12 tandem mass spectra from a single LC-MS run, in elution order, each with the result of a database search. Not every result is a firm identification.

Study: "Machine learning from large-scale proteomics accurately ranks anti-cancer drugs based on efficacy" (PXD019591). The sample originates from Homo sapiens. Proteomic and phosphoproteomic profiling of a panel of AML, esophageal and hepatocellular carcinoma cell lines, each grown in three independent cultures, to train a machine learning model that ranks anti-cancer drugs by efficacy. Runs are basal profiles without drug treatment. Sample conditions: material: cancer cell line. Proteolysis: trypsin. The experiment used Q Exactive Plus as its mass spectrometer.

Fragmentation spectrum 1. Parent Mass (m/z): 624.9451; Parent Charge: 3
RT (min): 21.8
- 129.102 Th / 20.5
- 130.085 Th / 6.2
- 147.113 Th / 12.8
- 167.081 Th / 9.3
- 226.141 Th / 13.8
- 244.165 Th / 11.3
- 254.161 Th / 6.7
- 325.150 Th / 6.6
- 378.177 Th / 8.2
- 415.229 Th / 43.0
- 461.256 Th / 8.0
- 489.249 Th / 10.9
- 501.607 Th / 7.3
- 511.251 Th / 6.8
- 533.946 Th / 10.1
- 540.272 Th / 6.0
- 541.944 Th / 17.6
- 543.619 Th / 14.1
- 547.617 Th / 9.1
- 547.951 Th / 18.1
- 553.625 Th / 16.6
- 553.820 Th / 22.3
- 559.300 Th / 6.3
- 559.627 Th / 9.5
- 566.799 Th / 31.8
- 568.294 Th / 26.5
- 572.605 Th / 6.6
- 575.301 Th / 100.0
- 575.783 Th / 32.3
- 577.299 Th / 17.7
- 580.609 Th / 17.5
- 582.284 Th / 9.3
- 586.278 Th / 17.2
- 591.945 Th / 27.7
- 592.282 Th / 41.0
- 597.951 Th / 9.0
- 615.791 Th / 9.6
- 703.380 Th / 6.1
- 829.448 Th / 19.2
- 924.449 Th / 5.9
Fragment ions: 147.113: y1 +K | 829.448: y8 | 415.229: y8 2+ | 540.272: y16 3+ | 129.102: y1-H2O | 130.085: y1-NH3 | 577.299: y12-H3PO4 2+ | 325.150: b4-H3PO4 | 592.282: precursor-H3PO4 3+
Interpretation: SS(ph)PAAKPGST(ph)PSRPSSAK
Estimated confidence: very low
Other contenders: SS(ph)PAAKPGS(ph)TPSRPSSAK (very low); S(ph)SPAAKPGST(ph)PSRPSSAK (very low); S(ph)SPAAKPGS(ph)TPSRPSSAK (very low)
The fragments leave the site open.

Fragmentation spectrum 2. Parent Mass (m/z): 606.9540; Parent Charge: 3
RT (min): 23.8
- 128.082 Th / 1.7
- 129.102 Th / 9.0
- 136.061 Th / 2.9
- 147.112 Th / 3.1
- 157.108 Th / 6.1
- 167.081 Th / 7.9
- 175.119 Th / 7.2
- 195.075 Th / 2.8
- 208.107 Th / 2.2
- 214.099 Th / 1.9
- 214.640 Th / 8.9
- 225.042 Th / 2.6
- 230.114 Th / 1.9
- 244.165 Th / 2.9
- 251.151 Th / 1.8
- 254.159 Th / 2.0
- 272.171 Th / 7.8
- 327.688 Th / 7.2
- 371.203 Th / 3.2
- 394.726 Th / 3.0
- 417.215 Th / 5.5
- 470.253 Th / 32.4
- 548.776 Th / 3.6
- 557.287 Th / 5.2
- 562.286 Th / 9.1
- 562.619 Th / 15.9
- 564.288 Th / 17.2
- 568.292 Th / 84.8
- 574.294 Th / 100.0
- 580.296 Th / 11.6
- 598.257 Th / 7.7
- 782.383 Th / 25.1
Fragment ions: 175.119: y1 +R | 272.171: y2 +P | 214.640: y3 2+ +R | 327.688: y5 2+ +PE | 371.203: y6 2+ +S | 470.253: y8 2+ +PT | 254.159: b2 +RP | 157.108: y1-H2O | 782.383: b8-H3PO4 | 574.294: precursor-H3PO4 3+
Interpretation: RPAEATSS(ph)PTSPERPR
Estimated confidence: low
Other contenders: RPAEAT(ph)SSPTSPERPR (low)
The fragments leave the site open.
Protein match: Multiple myeloma tumor-associated protein 2 (MMTAG2, Q9BU76)

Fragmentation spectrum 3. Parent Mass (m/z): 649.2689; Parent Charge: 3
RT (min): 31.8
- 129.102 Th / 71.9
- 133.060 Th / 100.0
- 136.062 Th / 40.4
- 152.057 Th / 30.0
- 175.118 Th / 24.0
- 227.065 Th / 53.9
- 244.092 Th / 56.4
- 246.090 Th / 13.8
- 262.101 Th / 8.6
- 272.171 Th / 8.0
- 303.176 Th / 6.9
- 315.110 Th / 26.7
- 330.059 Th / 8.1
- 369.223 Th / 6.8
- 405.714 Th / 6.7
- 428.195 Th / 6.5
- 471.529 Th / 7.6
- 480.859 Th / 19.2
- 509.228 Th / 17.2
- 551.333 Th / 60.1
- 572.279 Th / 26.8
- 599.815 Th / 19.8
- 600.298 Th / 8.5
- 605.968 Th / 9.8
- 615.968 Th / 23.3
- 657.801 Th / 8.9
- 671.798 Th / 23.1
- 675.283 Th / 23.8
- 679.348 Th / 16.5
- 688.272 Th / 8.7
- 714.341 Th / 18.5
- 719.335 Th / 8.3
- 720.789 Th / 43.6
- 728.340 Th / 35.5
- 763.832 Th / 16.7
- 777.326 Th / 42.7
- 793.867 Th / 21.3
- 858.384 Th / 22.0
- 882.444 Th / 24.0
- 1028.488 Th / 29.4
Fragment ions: 133.060: y1 +N | 262.101: y2 +E | 777.326: b7 | 720.789: b13 2+ | 244.092: y2-H2O | 688.272: y12-H3PO4 2+ | 679.348: b7-H3PO4 | 1028.488: b10-H3PO4 | 671.798: b13-H3PO4 2+ | 728.340: b14-H3PO4 2+ | 793.867: b15-H3PO4 2+ | 858.384: b16-H3PO4 2+ | 315.110: internal PGC(cam) | 428.195: internal PGC(cam)L
Interpretation: LKGSSHS(ph)PDHPGC(cam)LMEN
Estimated confidence: very low
Other contenders: LKGS(ph)SHSPDHPGC(cam)LMEN (very low); LKGSS(ph)HSPDHPGC(cam)LMEN (very low)
The fragments leave the site open.
Protein match: Snurportin-1 (SNUPN, O95149)

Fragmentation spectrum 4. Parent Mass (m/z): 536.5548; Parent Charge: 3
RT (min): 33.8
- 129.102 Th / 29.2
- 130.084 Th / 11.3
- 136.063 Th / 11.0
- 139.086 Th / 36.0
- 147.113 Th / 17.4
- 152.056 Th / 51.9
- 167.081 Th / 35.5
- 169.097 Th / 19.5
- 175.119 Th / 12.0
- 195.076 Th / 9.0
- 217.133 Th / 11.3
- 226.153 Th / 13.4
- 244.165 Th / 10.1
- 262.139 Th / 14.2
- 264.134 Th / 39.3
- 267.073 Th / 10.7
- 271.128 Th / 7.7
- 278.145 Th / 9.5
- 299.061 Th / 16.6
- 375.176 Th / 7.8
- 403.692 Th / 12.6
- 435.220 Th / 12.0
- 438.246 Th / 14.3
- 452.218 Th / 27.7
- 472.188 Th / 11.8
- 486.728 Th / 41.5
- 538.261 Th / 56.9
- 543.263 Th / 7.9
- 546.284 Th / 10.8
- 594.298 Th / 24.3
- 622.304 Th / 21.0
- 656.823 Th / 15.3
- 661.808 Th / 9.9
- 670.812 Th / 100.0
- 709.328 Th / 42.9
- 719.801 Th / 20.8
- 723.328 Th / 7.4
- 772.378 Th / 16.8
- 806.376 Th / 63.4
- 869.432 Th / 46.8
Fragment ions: 147.113: y1 +K | 262.139: y2 +D | 546.284: y5 +NGL | 772.378: y7 +PE | 869.432: y8 +P | 435.220: y8 2+ | 267.073: b2 +VS(ph) | 129.102: y1-H2O | 130.084: y1-NH3 | 538.261: y10-H3PO4 2+ | 622.304: y12-H3PO4 2+ | 169.097: b2-H3PO4
Interpretation: VS(ph)PAHS(ph)PPENGLDK
Estimated confidence: high
Other contenders: nothing close
Protein match: Transducin-like enhancer protein 3 (TLE3, Q04726)

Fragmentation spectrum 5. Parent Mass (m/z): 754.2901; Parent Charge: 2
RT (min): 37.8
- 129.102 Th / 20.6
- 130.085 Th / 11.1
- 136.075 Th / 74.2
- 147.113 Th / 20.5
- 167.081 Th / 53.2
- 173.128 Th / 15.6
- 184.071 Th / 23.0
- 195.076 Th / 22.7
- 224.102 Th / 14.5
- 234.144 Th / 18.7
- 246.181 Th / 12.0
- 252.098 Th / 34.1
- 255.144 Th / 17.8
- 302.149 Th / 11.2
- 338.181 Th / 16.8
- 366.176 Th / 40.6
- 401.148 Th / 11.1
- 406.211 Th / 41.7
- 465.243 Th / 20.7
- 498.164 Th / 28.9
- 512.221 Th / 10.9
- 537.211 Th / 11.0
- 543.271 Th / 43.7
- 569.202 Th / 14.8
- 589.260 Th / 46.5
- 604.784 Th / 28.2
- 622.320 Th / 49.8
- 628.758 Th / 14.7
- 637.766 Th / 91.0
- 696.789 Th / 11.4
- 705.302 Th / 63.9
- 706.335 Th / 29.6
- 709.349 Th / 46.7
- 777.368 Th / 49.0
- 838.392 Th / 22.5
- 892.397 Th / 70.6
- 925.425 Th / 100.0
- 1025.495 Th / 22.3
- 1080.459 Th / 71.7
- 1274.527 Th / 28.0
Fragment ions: 147.113: y1 +K | 246.181: y2 +V | 406.211: y3 +C(cam) | 543.271: y4 +H | 706.335: y5 +Y | 777.368: y6 +A | 892.397: y7 +D | 512.221: y8 2+ +M | 1080.459: y9 +G | 589.260: y10 2+ +P | 129.102: y1-H2O | 130.085: y1-NH3 | 705.302: precursor-H3PO4 2+ | 401.148: internal PGMD | 136.075: imm(Y)
Interpretation: YS(ph)PGMDAYHC(cam)VK
Estimated confidence: fairly high
Other contenders: nothing close
Protein match: Zinc finger protein Gfi-1b (GFI1B, Q5VTD9)

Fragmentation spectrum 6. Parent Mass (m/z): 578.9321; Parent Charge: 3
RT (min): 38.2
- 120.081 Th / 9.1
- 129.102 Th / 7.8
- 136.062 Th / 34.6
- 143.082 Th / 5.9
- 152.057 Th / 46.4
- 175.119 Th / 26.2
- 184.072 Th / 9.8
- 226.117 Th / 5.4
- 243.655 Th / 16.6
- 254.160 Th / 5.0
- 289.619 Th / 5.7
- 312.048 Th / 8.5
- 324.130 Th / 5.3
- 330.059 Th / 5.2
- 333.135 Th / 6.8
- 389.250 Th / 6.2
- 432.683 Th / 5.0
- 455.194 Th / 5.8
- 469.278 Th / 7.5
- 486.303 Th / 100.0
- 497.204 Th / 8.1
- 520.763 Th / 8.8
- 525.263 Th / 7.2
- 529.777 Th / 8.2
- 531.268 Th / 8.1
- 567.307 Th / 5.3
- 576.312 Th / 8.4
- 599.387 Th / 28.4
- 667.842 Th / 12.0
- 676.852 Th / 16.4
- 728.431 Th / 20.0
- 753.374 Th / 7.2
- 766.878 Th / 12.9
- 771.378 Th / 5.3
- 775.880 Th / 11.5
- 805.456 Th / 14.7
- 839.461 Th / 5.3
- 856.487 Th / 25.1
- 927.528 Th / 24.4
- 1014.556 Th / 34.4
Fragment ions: 175.119: y1 +R | 389.250: y3 +TI | 486.303: y4 +P | 243.655: y4 2+ | 599.387: y5 +L | 728.431: y6 +E | 856.487: y7 +Q | 927.528: y8 +A | 1014.556: y9 +S | 576.312: y10 2+ +H | 676.852: y13 2+ +GSG | 469.278: y4-NH3 | 839.461: y7-NH3 | 567.307: y10-H2O 2+ | 667.842: y13-H2O 2+ | 184.072: b2-H3PO4 | 455.194: b10-H3PO4 2+
Interpretation: NS(ph)TGSGHSAQELPTIR
Estimated confidence: medium
Other contenders: NSTGS(ph)GHSAQELPTIR (very low); NST(ph)GSGHSAQELPTIR (very low)
The fragments leave the site open.
Protein match: Unconventional prefoldin RPB5 interactor 1 (URI1, O94763)

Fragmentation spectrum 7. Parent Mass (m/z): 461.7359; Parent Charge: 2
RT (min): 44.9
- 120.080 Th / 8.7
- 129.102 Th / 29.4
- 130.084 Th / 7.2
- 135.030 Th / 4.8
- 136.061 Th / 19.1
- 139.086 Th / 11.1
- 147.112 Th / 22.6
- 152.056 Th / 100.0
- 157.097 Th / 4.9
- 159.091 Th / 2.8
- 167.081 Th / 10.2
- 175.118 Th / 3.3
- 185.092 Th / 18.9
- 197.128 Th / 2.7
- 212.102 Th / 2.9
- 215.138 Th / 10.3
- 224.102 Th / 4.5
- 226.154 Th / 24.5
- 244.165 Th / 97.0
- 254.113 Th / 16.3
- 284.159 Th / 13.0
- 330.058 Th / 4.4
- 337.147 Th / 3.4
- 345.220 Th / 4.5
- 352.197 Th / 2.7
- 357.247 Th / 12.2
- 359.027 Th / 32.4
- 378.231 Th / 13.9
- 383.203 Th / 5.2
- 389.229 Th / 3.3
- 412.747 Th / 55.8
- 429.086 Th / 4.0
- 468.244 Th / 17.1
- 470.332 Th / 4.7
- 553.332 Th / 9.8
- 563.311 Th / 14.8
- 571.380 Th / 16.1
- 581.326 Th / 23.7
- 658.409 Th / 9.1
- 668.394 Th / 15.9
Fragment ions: 147.112: y1 +K | 244.165: y2 +P | 357.247: y3 +L | 470.332: y4 +L | 571.380: y5 +T | 658.409: y6 +S | 378.231: y7 2+ +P | 129.102: y1-H2O | 130.084: y1-NH3 | 226.154: y2-H2O | 167.081: b2-H3PO4 | 254.113: b3-H3PO4 | 468.244: b5-H3PO4 | 581.326: b6-H3PO4 | 412.747: precursor-H3PO4 2+ | 157.097: internal PS-CO | 185.092: internal PS | 197.128: internal TL-H2O | 215.138: internal TL
Interpretation: S(ph)PSTLLPK
Estimated confidence: high
Other contenders: nothing close
Protein match: Microtubule-associated protein 4 (MAP4, P27816)

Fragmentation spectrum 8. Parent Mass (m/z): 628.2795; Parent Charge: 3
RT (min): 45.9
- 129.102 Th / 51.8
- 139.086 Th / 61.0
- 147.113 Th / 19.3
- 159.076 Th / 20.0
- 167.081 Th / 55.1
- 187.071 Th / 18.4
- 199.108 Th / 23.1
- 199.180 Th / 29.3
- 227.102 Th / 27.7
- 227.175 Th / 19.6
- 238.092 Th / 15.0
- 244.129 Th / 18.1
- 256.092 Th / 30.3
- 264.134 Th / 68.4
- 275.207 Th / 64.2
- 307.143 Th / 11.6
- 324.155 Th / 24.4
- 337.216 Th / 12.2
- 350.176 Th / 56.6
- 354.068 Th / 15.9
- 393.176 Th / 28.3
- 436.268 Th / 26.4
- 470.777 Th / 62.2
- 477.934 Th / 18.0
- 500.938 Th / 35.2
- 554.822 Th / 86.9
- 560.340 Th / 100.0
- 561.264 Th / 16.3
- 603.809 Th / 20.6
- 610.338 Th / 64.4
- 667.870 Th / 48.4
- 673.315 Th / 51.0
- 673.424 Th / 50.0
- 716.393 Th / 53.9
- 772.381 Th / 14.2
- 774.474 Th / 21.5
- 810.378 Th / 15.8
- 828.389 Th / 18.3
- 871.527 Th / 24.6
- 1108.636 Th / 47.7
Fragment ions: 147.113: y1 +K | 275.207: y2 +K | 560.340: y5 +GLD | 673.424: y6 +I | 337.216: y6 2+ | 774.474: y7 +T | 871.527: y8 +P | 436.268: y8 2+ | 603.809: y11 2+ +PAS(ph) | 187.071: b2 +DA | 354.068: b3 +S(ph) | 129.102: y1-H2O | 470.777: y9-H3PO4 2+ | 1108.636: y11-H3PO4 | 554.822: y11-H3PO4 2+ | 667.870: y13-H3PO4 2+ | 716.393: y14-H3PO4 2+ | 256.092: b3-H3PO4 | 159.076: a2 | 199.108: internal PT | 227.102: internal PE | 244.129: internal DK | 324.155: internal PPE
Interpretation: DAS(ph)PPEPAS(ph)PTIGLDKK
Estimated confidence: high
Other contenders: nothing close
Protein match: Sterile alpha motif domain-containing protein 14 (SAMD14, Q8IZD0)

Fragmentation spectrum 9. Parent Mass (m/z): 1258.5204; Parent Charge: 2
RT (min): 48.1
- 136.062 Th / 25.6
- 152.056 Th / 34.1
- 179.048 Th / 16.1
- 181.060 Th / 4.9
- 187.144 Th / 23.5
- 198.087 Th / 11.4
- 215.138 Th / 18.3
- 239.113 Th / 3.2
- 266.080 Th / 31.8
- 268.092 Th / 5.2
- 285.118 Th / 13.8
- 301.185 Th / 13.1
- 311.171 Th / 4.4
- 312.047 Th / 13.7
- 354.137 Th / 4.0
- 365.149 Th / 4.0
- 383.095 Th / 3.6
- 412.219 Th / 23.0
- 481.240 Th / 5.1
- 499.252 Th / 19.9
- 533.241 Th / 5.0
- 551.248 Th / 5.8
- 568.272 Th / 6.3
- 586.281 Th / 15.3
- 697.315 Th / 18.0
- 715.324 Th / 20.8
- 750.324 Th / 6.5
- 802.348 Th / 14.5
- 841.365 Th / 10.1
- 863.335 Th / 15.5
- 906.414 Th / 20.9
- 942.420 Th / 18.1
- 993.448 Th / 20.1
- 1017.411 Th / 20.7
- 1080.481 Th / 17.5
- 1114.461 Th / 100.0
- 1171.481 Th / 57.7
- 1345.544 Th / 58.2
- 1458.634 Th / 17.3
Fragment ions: 179.048: y1 +C(cam) | 266.080: y2 +S | 365.149: y3 +V | 863.335: y7 | 1017.411: y9 +PG | 1114.461: y10 +P | 1458.634: y14 | 215.138: b2 +TL | 1171.481: b11 | 1345.544: b13 +SS | 412.219: b4-H3PO4 | 499.252: b5-H3PO4 | 586.281: b6-H3PO4 | 715.324: b7-H3PO4 | 802.348: b8-H3PO4 | 187.144: a2 | 354.137: a3 | 239.113: internal HT | 383.095: internal S(ph)QS
Interpretation: TLS(ph)QSSESGTLSSGPPGHTMEVSC(cam)
Estimated confidence: very low
Other contenders: TLSQS(ph)SESGTLSSGPPGHTMEVSC(cam) (very low); TLSQSS(ph)ESGTLSSGPPGHTMEVSC(cam) (very low); TLSQSSES(ph)GTLSSGPPGHTMEVSC(cam) (very low)
The fragments leave the site open.
Protein match: Protein NDRG2 (NDRG2, Q9UN36)

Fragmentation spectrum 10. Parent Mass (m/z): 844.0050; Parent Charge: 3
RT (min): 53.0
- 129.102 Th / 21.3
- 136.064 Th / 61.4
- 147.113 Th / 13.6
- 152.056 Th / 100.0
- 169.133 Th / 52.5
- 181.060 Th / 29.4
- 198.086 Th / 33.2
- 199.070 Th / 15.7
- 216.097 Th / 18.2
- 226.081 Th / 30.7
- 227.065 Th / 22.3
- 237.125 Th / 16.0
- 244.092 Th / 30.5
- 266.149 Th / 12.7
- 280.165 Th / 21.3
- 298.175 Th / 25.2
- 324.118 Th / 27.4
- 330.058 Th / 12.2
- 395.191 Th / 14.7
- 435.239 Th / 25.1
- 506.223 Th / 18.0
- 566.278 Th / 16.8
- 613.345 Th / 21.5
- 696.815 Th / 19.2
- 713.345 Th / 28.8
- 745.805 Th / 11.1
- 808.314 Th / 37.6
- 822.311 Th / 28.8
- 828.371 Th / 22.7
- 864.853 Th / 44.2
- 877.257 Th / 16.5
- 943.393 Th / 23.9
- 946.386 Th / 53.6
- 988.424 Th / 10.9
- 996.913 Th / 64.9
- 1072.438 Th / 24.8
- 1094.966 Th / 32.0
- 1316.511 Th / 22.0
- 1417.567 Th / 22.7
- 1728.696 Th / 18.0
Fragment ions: 147.113: y1 +K | 435.239: y3 +C(cam)K | 566.278: y4 +M | 713.345: y5 +F | 828.371: y6 +D | 943.393: y7 +D | 1072.438: y8 +E | 1316.511: y10 +DE | 1417.567: y11 +T | 244.092: b2 +QD | 129.102: y1-H2O | 808.314: y13-H3PO4 2+ | 1728.696: y14-H3PO4 | 864.853: y14-H3PO4 2+ | 946.386: y15-H3PO4 2+ | 996.913: y16-H3PO4 2+ | 1094.966: y18-H3PO4 2+ | 226.081: b2-H2O | 227.065: b2-NH3 | 324.118: b3-NH3 | 216.097: a2 | 280.165: internal PVT-H2O | 298.175: internal PVT
Interpretation: QDPVTYIS(ph)ETDEEDDFMC(cam)KK
Estimated confidence: fairly high
Other contenders: nothing close
Protein match: Replication factor C subunit 1 (RFC1, P35251)

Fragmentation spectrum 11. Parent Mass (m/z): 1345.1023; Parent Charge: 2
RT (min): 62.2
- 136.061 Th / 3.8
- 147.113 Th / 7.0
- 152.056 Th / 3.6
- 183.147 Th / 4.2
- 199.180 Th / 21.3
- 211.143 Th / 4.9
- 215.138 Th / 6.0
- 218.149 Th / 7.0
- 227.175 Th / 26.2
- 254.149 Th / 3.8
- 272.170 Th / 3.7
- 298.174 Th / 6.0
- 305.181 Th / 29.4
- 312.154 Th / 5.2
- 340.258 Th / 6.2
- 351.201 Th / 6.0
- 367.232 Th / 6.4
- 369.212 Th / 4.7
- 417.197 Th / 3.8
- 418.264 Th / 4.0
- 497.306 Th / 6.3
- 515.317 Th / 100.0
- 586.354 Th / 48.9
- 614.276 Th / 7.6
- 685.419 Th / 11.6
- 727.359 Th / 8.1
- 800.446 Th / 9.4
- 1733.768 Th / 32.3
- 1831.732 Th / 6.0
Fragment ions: 147.113: y1 +K | 218.149: y2 +A | 305.181: y3 +S | 418.264: y4 +L | 515.317: y5 +P | 586.354: y6 +A | 685.419: y7 +V | 800.446: y8 +D | 1831.732: y16 | 227.175: b2 +LI | 340.258: b3 +L | 497.306: y5-H2O | 1733.768: y16-H3PO4 | 199.180: a2 | 183.147: internal PL-CO | 211.143: internal PL | 215.138: internal LT | 298.174: internal PLS | 369.212: internal APLS | 417.197: internal LTDS
Interpretation: LILTDSGSAPTFC(cam)S(ph)DDEDVAPLSAK
Estimated confidence: medium
Other contenders: LILTDSGSAPT(ph)FC(cam)SDDEDVAPLSAK (very low)
The fragments leave the site open.
Protein match: Protein FAM193A (FAM193A, P78312)

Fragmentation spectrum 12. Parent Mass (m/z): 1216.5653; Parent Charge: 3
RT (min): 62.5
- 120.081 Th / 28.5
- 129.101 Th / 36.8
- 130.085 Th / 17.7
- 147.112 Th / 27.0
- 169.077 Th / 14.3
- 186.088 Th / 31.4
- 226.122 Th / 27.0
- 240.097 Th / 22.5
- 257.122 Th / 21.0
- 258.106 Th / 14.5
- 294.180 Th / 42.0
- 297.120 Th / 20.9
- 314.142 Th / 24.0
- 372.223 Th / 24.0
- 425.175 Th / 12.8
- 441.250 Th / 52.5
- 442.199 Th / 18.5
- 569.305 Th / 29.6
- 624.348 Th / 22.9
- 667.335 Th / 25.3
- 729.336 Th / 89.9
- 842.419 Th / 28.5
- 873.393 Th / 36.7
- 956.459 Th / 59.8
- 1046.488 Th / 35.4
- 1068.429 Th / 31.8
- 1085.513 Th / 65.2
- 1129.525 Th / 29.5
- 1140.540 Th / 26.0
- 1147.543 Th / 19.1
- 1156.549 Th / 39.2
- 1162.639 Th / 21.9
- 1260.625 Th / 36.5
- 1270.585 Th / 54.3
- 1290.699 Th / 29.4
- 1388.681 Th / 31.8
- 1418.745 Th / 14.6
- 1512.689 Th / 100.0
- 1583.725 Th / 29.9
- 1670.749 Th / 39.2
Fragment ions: 147.112: y1 +K | 294.180: y2 +F | 441.250: y3 +F | 569.305: y4 +Q | 729.336: y5 +C(cam) | 842.419: y6 +L | 956.459: y7 +N | 1085.513: y8 +E | 1156.549: y9 +A | 1270.585: y10 +N | 1512.689: y13 +GGQ | 1583.725: y14 +A | 1670.749: y15 +S | 1046.488: b10 | 1147.543: b11 +T | 1260.625: b12 +L | 1388.681: b13 +Q | 129.101: y1-H2O | 130.085: y1-NH3 | 442.199: b5-H3PO4 | 667.335: b7-H3PO4 | 1129.525: b11-H2O | 1162.639: b12-H3PO4 | 1290.699: b13-H3PO4 | 1418.745: b14-H3PO4 | 186.088: internal QG | 240.097: internal QE-H2O | 257.122: internal QQ | 258.106: internal QE | 120.081: imm(F)
Interpretation: VASDS(ph)PKPALTLQQGQEFSAGGQNAENLC(cam)QFFK
Estimated confidence: medium
Other contenders: VAS(ph)DSPKPALTLQQGQEFSAGGQNAENLC(cam)QFFK (very low)
The fragments leave the site open.
Protein match: Cell division cycle-associated protein 2 (CDCA2, Q69YH5)